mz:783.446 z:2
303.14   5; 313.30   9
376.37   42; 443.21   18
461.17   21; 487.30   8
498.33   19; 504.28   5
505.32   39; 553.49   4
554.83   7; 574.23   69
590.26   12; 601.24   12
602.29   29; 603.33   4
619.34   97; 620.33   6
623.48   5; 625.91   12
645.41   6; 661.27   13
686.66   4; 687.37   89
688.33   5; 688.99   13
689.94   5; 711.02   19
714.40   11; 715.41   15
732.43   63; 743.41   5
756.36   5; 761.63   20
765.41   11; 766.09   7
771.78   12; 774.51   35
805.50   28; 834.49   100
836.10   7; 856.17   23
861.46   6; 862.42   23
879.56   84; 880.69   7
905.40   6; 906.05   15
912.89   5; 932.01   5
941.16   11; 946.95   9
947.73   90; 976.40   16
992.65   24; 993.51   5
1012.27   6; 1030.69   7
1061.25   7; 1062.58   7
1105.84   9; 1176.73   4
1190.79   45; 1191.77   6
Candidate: [+42.0106]-M[+15.9949]ISALLFLNEK[+229.1629]
How sure: confident
Other candidates: none
Modifications: acetylation on the N-terminus, oxidation on M1 and a TMT 6/10/11-plex tag on K11 | Molecular formula: C69[13C]4H121N14[15N]O20S | Explained intensity: 74% | Cleavages seen: 10 of 10 | Source protein: AP-2 complex subunit mu (PAPYR_3855, A0ABQ8ULR8) | Residues: 1-11 | Order not fixed by the main ion series: none
Assignments:
303.14 b2
376.37 y1
443.21 b4-H2O
461.17 b4
487.30 y2-H2O
505.32 y2
553.49 y7^2
574.23 b5
602.29 y3-NH3
603.33 y3-NH3+i
619.34 y3
620.33 y3+i
687.37 b6
688.33 b6+i
688.99 y10^2
714.40 y4-H2O
715.41 y4-NH3
732.43 y4
774.51 parent-H2O^2
834.49 b7
861.46 y5-H2O
862.42 y5-NH3
879.56 y5
880.69 y5+i
947.73 b8
992.65 y6
993.51 y6+i
1105.84 y7
1176.73 y8
1190.79 b10
1191.77 b10+i

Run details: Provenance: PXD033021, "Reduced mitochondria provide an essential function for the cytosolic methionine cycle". The sample was taken from Paratrimastix pyriformis. Experimental condition: material: cells; tmt channels: differential centrifugation subcellular fractions (LOPIT). Proteins were cut into peptides with trypsin. Acquisition: CID on Orbitrap Fusion. Low-resolution MS/MS; allow 0.5 m/z on fragment masses.